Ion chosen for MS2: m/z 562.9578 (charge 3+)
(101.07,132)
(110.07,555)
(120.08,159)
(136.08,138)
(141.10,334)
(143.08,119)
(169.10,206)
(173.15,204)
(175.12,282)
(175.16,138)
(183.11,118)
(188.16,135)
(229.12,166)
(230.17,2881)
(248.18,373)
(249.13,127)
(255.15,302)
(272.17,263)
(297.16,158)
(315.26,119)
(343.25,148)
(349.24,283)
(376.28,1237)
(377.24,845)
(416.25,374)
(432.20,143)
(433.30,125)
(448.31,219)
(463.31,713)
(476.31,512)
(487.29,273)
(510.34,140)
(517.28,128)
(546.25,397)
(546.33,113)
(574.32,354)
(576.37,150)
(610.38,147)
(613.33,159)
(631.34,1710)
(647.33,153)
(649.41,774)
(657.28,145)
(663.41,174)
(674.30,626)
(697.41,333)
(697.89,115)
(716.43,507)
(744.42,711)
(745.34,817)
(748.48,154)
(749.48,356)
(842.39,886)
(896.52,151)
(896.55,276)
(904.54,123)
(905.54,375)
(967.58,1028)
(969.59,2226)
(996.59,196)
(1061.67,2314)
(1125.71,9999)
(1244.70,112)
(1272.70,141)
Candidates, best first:
- (+229.16)-WASGLTPAQNC(+57.02)PR, probability 99%
Modified residues: a TMT 6/10/11-plex tag on the N-terminus and carbamidomethylation on C11
Precursor error: +0.3 ppm
Bond coverage: 12 of 12
Protein: Tapasin (TAPBP, O15533)
Species: Homo sapiens
Ion assignments: 175.12 -> y1, 272.17 -> y2, 432.20 -> y3, 546.25 -> y4, 674.30 -> y5, 745.34 -> y6, 842.39 -> y7, 416.25 -> b1, 487.29 -> b2, 574.32 -> b3, 631.34 -> b4, 744.42 -> b5, 255.15 -> y2-NH3, 657.28 -> y5-NH3, 613.33 -> b4-H2O, 546.33 -> a3, 716.43 -> a5, 101.07 -> immonium Q, 230.17 -> tag ion

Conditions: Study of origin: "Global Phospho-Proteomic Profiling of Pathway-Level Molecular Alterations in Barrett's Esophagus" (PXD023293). The specimen is from Homo sapiens. Digestion enzyme: trypsin. Instrument = Q Exactive HF-X. The peak lists were processed by MaxQuant, which moves fragments of known charge to their 1+ m/z.